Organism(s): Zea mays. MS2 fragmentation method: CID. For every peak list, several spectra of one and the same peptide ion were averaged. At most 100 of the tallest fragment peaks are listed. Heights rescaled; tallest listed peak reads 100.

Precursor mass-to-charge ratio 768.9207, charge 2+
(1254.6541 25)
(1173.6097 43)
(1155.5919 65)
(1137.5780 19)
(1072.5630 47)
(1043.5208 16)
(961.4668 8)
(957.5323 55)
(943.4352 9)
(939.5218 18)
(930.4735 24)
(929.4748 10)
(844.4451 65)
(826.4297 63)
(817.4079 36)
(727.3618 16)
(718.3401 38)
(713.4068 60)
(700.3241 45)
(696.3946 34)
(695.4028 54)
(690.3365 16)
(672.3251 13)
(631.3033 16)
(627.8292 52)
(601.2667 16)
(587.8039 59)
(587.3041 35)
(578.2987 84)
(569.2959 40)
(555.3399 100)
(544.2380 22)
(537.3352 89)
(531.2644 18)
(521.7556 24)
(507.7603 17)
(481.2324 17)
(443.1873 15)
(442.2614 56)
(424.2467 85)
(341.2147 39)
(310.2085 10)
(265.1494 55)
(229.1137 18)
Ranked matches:
  IVQTLGTMLDTVVF (99%)
PTMs: none; Stretches of unproven order: I1-Q3, G6-T7, V13-F14
Ion assignments: 229.1137 (LD internal) | 265.1494 (y2+) | 341.2147 (b3+) | 424.2467 (b4-H2O+) | 442.2614 (b4+) | 537.3352 (b5-H2O+) | 555.3399 (b5+) | 695.4028 (b7-H2O+) | 696.3946 (b7-NH3+) | 713.4068 (b7+) | 826.4297 (b8-H2O+) | 844.4451 (b8+) | 939.5218 (b9-H2O+) | 957.5323 (b9+) | 1072.5630 (b10+) | 1155.5919 (b11-H2O+) | 1173.6097 (b11+) | 1254.6541 (b12-H2O+)